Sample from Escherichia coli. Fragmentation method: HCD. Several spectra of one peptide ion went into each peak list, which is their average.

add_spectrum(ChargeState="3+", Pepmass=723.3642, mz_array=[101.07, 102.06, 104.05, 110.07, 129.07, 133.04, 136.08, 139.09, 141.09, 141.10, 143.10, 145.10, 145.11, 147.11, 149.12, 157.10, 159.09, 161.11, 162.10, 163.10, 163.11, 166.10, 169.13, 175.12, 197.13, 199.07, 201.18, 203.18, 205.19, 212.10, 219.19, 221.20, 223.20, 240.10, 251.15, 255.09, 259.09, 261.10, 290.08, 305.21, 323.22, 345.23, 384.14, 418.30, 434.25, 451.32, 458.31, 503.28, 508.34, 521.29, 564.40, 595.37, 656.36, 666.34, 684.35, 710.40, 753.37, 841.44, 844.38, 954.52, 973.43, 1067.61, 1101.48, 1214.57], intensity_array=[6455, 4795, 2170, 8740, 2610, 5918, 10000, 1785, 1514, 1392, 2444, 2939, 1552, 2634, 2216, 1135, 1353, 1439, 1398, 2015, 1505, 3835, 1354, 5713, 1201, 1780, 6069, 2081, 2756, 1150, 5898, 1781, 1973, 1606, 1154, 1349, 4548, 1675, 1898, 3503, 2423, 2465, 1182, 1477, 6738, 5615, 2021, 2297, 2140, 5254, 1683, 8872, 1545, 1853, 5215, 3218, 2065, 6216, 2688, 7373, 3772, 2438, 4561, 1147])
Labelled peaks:
- 175.12: y1
- 345.23: y3
- 458.31: y4
- 595.37: y5
- 710.40: y6
- 841.44: y7
- 954.52: y8
- 1067.61: y9
- 434.25: b1
- 521.29: b2
- 684.35: b3
- 844.38: b4
- 973.43: b5
- 1101.48: b6
- 1214.57: b7
- 503.28: b2-H2O
- 666.34: b3-H2O
- 656.36: a3
- 251.15: HL internal
- 290.08: C[Carbamidomethyl]E internal
- 384.14: MDH internal
- 101.07: Imm-Q
- 102.06: Imm-E
- 104.05: Imm-M
- 110.07: Imm-H
- 133.04: Imm-C(cam)
- 136.08: Imm-Y
- 305.21: intact tag
Ranked matches:
1. [iTRAQ8plex]-ESYC[Carbamidomethyl]EQIIMDHLGLR [secure]
Modifications: an iTRAQ 8-plex tag on the N-terminus and carbamidomethylation on C4
Calculated monoisotopic mass: 2167.0709 Da
Matched intensity: 59%
Bond coverage: 13 of 14
From protein: Protein YhgF (yhgF, P46837)
Position in protein: 251-265